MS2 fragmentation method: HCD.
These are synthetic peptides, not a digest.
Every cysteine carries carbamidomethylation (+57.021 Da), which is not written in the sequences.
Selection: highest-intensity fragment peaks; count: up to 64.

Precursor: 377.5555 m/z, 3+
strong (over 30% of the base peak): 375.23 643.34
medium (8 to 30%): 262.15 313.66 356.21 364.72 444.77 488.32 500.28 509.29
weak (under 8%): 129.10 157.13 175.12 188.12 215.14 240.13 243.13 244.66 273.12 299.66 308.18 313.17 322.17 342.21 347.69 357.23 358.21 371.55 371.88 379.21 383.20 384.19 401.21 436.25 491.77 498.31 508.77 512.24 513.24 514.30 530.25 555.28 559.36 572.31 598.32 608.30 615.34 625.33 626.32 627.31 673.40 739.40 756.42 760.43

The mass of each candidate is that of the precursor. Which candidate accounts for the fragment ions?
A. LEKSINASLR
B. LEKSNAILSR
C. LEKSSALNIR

B = LEKSNAILSR.

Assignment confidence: very strong
Fragment annotation: 175.12: y1, 188.12: y3++, 215.14: a2, 243.13: b2, 244.66: y4++, 262.15: y2, 273.12: int. SNA, 313.17: b6-H2O++, 313.66: b6-NH3++, 322.17: b6++, 357.23: y3-H2O, 358.21: y3-NH3, 371.55: p-H2O+++, 371.88: p-NH3+++, 375.23: y3, 401.21: int. KSNA, 436.25: y8-NH3++, 444.77: y8++, 488.32: y4, 500.28: y9-H2O++, 509.29: y9++, 555.28: b5-NH3, 559.36: y5, 572.31: b5, 615.34: a6, 625.33: b6-H2O, 626.32: b6-NH3, 643.34: b6, 673.40: y6, 739.40: b7-NH3, 756.42: b7, 760.43: y7